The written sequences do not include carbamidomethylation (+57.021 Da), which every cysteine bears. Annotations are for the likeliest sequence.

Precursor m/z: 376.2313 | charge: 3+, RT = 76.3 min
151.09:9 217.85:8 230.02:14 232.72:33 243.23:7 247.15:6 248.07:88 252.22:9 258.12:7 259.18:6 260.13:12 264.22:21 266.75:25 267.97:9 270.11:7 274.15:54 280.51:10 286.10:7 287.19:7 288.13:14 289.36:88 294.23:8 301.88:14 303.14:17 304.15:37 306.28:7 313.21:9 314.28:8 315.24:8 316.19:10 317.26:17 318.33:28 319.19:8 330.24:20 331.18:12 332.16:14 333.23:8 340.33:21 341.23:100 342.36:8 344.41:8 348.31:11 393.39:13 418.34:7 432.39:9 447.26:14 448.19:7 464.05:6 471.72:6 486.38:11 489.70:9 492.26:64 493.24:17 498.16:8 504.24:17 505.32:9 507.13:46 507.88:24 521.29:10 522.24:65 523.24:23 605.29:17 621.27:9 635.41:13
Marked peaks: y1 +K[+4.0251] = 151.09, y2 +L = 264.22, y3 +E = 393.39, y4 +E = 522.24, y5 +L = 635.41, y5++ = 318.33, y8++ +HGL = 471.72, y9++ +A = 507.13, b5 = 492.26, b6 +L = 605.29, b6++ = 303.14, b8++ +EE = 432.39, y4-H2O = 504.24, b3-H2O = 304.15, b5 iso1 = 493.24, y4 iso1 = 523.24
Proposed peptide: LAHGLLEELK[+4.0251]
Certainty: secure, 99%
Modified residues: a SILAC label on K10
Calculated mass: 1125.6696 Da
Error: +2.2 ppm
Matched intensity: 33%
Bonds covered: 7 of 9
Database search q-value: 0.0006
Measured neutral mass: 1125.672 Da
Order not shown by the fragments: H3-L5

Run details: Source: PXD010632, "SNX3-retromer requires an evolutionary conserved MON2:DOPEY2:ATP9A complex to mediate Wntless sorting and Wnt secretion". The sample originates from Homo sapiens. Recorded for this sample: strain: RPE-1; material: cell lysate; extract: GFP nanotrap immunoprecipitation; silac channels: GFP (light), GFP-SNX3 (medium), GFP-SNX12 (heavy). For digestion, trypsin was used. Instrument: LTQ Orbitrap Velos, CID. Fragments were measured at unit resolution, so match them within 0.5 m/z.